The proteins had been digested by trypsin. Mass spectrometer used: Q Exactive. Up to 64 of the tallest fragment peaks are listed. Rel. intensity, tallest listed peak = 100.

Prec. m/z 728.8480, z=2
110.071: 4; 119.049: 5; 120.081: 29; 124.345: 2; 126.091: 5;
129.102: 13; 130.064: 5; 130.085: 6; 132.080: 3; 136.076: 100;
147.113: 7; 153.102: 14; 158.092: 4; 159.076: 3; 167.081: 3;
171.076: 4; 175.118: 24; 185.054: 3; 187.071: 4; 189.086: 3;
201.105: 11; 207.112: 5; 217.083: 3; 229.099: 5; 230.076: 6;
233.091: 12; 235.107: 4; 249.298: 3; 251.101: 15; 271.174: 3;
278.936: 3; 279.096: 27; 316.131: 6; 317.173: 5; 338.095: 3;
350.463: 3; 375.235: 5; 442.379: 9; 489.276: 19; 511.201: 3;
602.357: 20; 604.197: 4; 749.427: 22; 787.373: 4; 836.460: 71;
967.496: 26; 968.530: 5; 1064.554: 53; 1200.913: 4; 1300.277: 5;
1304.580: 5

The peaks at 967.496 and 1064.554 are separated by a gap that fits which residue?
The step is 97.058; proline (P) has residue mass 97.053 and matches it.

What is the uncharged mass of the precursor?
1455.681 Da, from (m/z − 1.00728) × 2.

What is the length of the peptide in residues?
Number of residues: 12.

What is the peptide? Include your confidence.
YDNPMSFLNSLR (99%)

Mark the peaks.
175.12 -> y1; 375.24 -> y3; 489.28 -> y4; 602.36 -> y5; 749.43 -> y6; 836.46 -> y7; 967.50 -> y8; 1064.55 -> y9; 279.10 -> b2; 158.09 -> y1-NH3; 271.17 -> y2-NH3; 251.10 -> a2; 201.11 -> int. PM-CO; 207.11 -> int. SF-CO; 229.10 -> int. PM; 230.08 -> int. DN; 235.11 -> int. SF; 316.13 -> int. PMS; 120.08 -> immonium F; 136.08 -> immonium Y

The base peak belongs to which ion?
The annotation at m/z 136.076 is immonium Y, which stands for the immonium ion of tyrosine.

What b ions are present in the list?
b2.

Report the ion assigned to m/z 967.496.
The peak at m/z 967.496 belongs to y8, i.e. the last 8 residues (MSFLNSLR), charge 1+.